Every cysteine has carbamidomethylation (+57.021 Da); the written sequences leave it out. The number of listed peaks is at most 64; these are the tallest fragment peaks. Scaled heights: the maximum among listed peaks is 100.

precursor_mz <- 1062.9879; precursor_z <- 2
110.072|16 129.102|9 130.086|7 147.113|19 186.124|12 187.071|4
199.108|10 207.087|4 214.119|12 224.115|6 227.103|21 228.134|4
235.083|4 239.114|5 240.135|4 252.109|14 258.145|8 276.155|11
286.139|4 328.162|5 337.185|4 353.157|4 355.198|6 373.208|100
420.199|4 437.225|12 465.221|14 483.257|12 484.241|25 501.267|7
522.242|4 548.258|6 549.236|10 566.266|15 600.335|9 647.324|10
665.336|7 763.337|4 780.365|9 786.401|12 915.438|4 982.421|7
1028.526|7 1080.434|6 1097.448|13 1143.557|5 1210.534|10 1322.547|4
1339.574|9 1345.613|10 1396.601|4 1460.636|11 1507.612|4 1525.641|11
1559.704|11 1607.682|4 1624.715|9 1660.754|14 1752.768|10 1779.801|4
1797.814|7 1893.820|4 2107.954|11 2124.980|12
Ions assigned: imm. H 110.072; y1-H2O 129.102; y1-NH3 130.086; y1 147.113; a2 186.124; internal-EG 187.071; internal-PE-CO 199.108; b2 214.119; internal-NH-CO 224.115; internal-PE 227.103; internal-VQ 228.134; internal-HT 239.114; internal-NH 252.109; y2-H2O 258.145; y2 276.155; internal-GEV 286.139; b3 328.162; internal-NHT 353.157; y3-H2O 355.198; y3 373.208; a4 437.225; b4 465.221; y4-H2O 483.257; y4-NH3 484.241; y4 501.267; b5-H2O 548.258; b5 566.266; y5 600.335; b6-H2O 647.324; b6 665.336; b7 780.365; y7 786.401; y8 915.438; b9 982.421; y9 1028.526; b10 1097.448; y10 1143.557; b11 1210.534; b12-NH3 1322.547; b12 1339.574; y12 1345.613; b13 1396.601; y13 1460.636; b14 1525.641; y14 1559.704; b15-NH3 1607.682; b15 1624.715; y15 1660.754; b16 1752.768; y16-H2O 1779.801; y16 1797.814; prec 2124.980
Peptide matches:
1) NVNHTVDSDDLEGEVQPEK (very high, 99%)
Share of listed intensity explained: 90% | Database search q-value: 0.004 | Observed mass: 2123.961 Da | Specificity: one end was not made by the enzyme

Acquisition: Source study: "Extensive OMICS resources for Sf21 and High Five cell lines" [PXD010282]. The study covers Spodoptera frugiperda and Trichoplusia ni. Sample details: strain: Sf21; material: cells; extract: tryptic peptides, high pH reversed-phase prefractionated; method: MaxQuant Andromeda peak list, HCD FTMS. The digest was prepared with trypsin. Where isotope peaks gave a fragment's charge, it was converted to its singly charged m/z.